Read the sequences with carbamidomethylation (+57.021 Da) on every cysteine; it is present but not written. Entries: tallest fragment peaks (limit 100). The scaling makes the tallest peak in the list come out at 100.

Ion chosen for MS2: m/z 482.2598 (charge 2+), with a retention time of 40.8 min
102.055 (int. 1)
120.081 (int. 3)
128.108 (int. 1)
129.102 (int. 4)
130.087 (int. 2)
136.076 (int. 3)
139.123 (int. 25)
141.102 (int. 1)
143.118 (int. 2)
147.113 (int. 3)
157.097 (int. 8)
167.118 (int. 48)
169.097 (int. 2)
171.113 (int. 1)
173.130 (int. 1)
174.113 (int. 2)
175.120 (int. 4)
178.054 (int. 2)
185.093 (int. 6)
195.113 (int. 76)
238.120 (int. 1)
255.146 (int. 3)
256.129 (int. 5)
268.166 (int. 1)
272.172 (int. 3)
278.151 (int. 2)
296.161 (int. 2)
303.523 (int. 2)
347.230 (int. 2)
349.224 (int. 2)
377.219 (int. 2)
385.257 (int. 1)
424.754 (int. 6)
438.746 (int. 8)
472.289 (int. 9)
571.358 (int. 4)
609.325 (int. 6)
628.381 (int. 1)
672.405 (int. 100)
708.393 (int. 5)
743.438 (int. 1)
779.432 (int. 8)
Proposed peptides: {"SPAVFDTVK": 0.90}
Modifications: none | Formula: C44H70N10O14 | Calculated monoisotopic mass: 962.5073 Da | Bond coverage: 6 of 8 | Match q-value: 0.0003 | Protein: Glutamate--tRNA ligase (gltX, A0ABT6T945) | Location: 319-327 | Precursor neutral mass: 962.505 Da
Peak assignments:
y1: 147.113
y3: 347.230
y5: 609.325
y6: 708.393
y7: 779.432
y8++: 438.746
b2: 185.093
b3: 256.129
y1-H2O: 129.102
y1-NH3: 130.087
y5-H2O++: 296.161
b3-H2O: 238.120
a2: 157.097
F immonium: 120.081

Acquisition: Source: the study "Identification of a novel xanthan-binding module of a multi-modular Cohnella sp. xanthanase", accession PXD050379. Source species: Cohnella sp. A xanthan-degrading Cohnella sp. isolate from spoiled food thickener was grown on LB, glucose mineral medium or xanthan mineral medium. Culture supernatant secretomes (three biological replicates per medium) were compared by label-free proteomics to find xanthan-induced enzymes, leading to the xanthanase CspXan9 and its novel CBM66 xanthan-binding module. Sample details: strain: 56 VKM B-36720; genome: JAZDQE000000000; material: culture supernatant (secretome); extract: in-gel tryptic digest. Enzymatic digestion was performed using trypsin. Precursors were fragmented using HCD; instrument: Q Exactive HF.